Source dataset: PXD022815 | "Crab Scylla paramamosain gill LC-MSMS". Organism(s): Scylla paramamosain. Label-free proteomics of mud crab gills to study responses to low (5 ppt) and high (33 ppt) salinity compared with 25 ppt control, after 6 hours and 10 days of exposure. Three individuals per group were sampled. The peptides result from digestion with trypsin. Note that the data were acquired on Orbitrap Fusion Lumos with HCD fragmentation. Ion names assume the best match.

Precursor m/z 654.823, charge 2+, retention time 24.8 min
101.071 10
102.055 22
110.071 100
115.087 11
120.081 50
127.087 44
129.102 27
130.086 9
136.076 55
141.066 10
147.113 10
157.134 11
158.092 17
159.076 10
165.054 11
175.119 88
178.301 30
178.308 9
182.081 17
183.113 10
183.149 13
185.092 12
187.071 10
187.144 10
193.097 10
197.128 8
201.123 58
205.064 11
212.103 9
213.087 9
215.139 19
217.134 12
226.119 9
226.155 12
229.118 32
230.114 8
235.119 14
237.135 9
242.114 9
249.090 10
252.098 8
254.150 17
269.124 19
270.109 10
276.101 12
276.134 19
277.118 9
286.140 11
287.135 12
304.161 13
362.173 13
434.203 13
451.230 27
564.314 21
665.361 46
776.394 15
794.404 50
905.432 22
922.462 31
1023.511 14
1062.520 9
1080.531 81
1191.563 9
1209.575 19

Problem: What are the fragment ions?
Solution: 175.119: y1, 1080.531: y9, 201.123: a2, 120.081: imm. F, 794.404: y6, 665.361: y5, 229.118: b2, 922.462: y7, 451.230: y3, 905.432: y7-NH3, 102.055: imm. E, 564.314: y4, 215.139: internal TL, 1209.575: y10, 158.092: y1-NH3, 776.394: y6-H2O, 1023.511: y8, 434.203: y3-NH3, 304.161: y2, 287.135: y2-NH3, 286.140: b3, 187.071: internal EG, 141.066: internal GT-H2O, 187.144: internal TL-CO, 101.071: imm. Q, 159.076: internal GT, 212.103: internal TQ-H2O, 277.118: internal FE, 1062.520: y9-H2O, 1191.563: y10-H2O, 197.128: internal TL-H2O, 230.114: internal TQ

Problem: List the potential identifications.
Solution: VEGTQETLFER
Reliability: 0.99

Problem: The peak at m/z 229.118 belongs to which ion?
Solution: m/z 229.118 is b2: the first 2 residues (VE), charge 1+.

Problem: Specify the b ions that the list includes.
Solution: b2 and b3.